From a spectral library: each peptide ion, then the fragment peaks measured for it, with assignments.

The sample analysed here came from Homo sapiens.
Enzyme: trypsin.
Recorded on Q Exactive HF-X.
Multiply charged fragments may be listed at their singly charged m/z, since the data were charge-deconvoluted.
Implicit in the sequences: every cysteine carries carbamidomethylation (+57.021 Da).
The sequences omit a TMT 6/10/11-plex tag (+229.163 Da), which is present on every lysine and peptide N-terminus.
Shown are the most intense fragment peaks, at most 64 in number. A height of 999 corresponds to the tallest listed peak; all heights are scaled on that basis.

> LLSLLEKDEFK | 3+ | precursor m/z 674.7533
102.055 27 immonium E
110.071 92
112.051 22
120.081 100 immonium F
136.076 76
156.124 24
157.133 75
159.092 31
173.150 46
175.119 75
175.157 87
183.149 28
186.153 40
188.160 92
201.124 31
214.038 32
214.047 23
229.167 50
230.171 999 tag ion
243.134 27
248.181 68
313.246 39
315.260 190 a1+
343.255 308 b1+
376.276 235 y1+
447.314 26
456.339 128 b2+
523.344 91 y2+
525.360 26 b3-H2O+
543.371 174 b3+
613.388 22
627.361 31 y6++
628.461 22 a4+
634.377 26 y3-H2O+
638.445 45 b4-H2O+
652.388 152 y3+
656.456 101 b4+
668.749 29 prec-H2O+++
740.448 33 y8++
750.460 45 b9++
767.415 84 y4+
769.539 74 b5+
809.995 25
833.000 31
898.583 59 b6+
968.548 74
1097.593 64
1099.715 33
1123.670 88
1192.646 25
1210.677 55
1214.743 89
1253.716 30 y6+
1323.761 30
1343.787 30
1347.760 44
1365.796 49
1369.864 133
1566.916 124 y9+
1680.003 85 y10+
1792.083 65
1847.105 67
1866.124 642
2021.246 552
Estimated probability: 99%

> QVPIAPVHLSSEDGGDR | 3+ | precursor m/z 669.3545
110.071 160 immonium H
136.076 58
158.092 35 y1-NH3+
173.149 19
175.119 160 y1+
206.092 29
213.087 26
213.690 20
223.155 21
230.170 224 tag ion
251.150 24
253.075 38
264.134 24
281.070 52
310.140 177
315.259 29
321.156 69
338.182 999
343.253 41
358.228 50 b1+
376.275 78
404.188 66 y4+
457.297 117 b2+
487.307 24
504.334 49
529.319 23
554.350 36 b3+
587.282 22
630.287 35
647.313 96
664.364 79
667.436 58 b4+
738.471 102 b5+
777.448 18
822.322 79 y8+
879.551 22
934.592 46 b7+
935.405 62 y9+
955.464 31
1015.620 40
1072.464 45 y10+
1089.582 68
1116.667 40
1144.661 155
1174.673 28
1201.673 91
1204.675 33
1218.718 101
1219.622 27
1228.701 79
1246.712 340
1331.801 135
1341.783 29 b11-NH3+
1358.792 21 b11+
1359.796 144
1369.639 45
1498.681 73
1511.802 24
1663.854 24
1668.930 103
1776.941 21
1848.976 118
1851.985 79
2006.102 288
Estimated probability: 99%

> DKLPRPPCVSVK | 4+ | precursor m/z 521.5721
110.071 22
159.113 17
212.139 13
213.282 13
218.150 12
219.147 11
220.151 17
230.170 88 tag ion
237.135 23
248.181 11
327.149 11
345.197 30 b1+
376.276 105 y1+
475.345 45 y2+
562.377 102 y3+
661.446 30 y4+
674.460 18 a2+
702.454 26 b2+
787.544 26 a3+
815.540 84 b3+
821.474 12 y5+
884.015 15
912.566 11
918.529 20 y6+
1015.582 66 y7+
1023.675 22
1026.672 29
1051.668 200 b5-NH3+
1059.620 15
1068.694 27 b5+
1148.719 54 b6-NH3+
1268.737 31 y9+
1314.795 24
1331.821 19
1377.808 17
1381.820 30 y10+
1394.835 61 a8+
1405.804 28 b8-NH3+
1422.831 47 b8+
1493.905 63 a9+
1521.898 13 b9+
1580.939 58 a10+
1582.952 33
1590.919 42 b10-H2O+
1608.932 97 b10+
1680.005 58 a11+
1697.981 23
1707.999 17 b11+
1726.016 38
1739.079 76 y11+
1750.992 12
1756.006 11
1771.019 131
1775.029 39
1854.106 54
1909.119 54
1927.142 672
1956.140 29
1992.261 12
2083.269 999 prec+
Estimated probability: 99%